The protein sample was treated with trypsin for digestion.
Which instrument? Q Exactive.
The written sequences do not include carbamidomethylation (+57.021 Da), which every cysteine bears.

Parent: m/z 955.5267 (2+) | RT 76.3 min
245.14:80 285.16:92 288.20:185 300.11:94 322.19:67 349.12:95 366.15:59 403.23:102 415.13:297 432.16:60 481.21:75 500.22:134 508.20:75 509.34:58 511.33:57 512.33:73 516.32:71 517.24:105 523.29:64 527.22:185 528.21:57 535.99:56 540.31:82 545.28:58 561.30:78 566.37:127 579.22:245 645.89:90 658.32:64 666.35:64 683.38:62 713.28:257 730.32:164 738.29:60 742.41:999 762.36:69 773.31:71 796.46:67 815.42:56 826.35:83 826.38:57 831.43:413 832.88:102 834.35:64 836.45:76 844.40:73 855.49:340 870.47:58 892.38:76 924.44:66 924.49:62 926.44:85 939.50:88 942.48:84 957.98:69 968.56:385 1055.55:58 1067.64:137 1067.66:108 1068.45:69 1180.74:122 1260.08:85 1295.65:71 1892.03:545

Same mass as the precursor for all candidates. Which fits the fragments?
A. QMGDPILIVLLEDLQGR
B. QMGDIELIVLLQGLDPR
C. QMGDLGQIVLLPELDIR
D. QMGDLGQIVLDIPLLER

QMGDLGQIVLLPELDIR, option C. The b and y ions that match come to 1 for A, 1 for B, 12 for C and 8 for D.

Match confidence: very strong, 99%
Ion assignments:
288.20,y2
403.23,y3
516.32,y4
742.41,y6
855.49,y7
968.56,y8
1067.64,y9
1180.74,y10
432.16,b4
730.32,b7
942.48,b9
1055.55,b10
645.89,y11-H2O++
415.13,b4-NH3
527.22,b5-H2O
528.21,b5-NH3
713.28,b7-NH3
826.38,b8-NH3